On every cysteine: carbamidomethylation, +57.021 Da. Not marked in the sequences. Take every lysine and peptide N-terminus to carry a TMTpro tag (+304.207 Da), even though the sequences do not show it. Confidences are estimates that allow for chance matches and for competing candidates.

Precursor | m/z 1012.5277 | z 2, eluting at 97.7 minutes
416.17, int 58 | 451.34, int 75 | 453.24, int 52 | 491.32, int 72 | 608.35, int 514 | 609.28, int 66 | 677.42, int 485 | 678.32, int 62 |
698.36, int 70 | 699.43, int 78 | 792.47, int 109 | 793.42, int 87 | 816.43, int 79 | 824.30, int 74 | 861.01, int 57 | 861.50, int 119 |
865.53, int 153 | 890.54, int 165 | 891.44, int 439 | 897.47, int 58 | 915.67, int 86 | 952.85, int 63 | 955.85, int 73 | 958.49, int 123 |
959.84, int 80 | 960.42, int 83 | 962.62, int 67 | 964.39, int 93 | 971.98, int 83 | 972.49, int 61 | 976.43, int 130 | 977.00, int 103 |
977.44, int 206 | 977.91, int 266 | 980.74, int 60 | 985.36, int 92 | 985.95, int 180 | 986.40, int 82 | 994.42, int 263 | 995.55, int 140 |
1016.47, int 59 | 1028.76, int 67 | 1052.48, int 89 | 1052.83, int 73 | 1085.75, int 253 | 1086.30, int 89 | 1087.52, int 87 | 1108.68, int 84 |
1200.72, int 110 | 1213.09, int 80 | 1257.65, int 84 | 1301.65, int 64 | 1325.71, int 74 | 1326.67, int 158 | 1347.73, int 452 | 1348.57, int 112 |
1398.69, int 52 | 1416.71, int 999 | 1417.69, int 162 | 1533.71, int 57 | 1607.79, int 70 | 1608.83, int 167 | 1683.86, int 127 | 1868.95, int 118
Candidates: {"WADPLEALTDPAVGGAH": "confident, 99%"}
Theoretical neutral mass: 2023.0335 Da; Explained intensity: 40%; Backbone bonds with an ion: 8 of 16; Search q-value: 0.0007; Organism: Streptomyces formicae; Measured neutral mass: 2023.041 Da; Residues the ladder does not order: A2-D3, P4-E6, A7-L8, P11-V13, G14-A16
Identified fragments: 1416.71 (b10); 608.35 (y7); 677.42 (b3); 1347.73 (y14); 1417.69 (b10 M+1); 1683.86 (b13); 1868.95 (b16); 1348.57 (y14 M+1); 1200.72 (b8); 824.30 (y9); 491.32 (b1); 609.28 (y7 M+1); 1301.65 (b9); 678.32 (b3 M+1); 1016.47 (b6); 1533.71 (y16); 1398.69 (b10-H2O)

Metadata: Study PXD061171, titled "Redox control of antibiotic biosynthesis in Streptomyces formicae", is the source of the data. The sample was sourced from Streptomyces formicae. Conditions of this sample: material: whole-cell biomass; medium: SFM agar; time: 5 days growth. Digested with trypsin. Note that the data were acquired on Orbitrap Eclipse with CID fragmentation. Fragment m/z values are accurate only to about 0.5.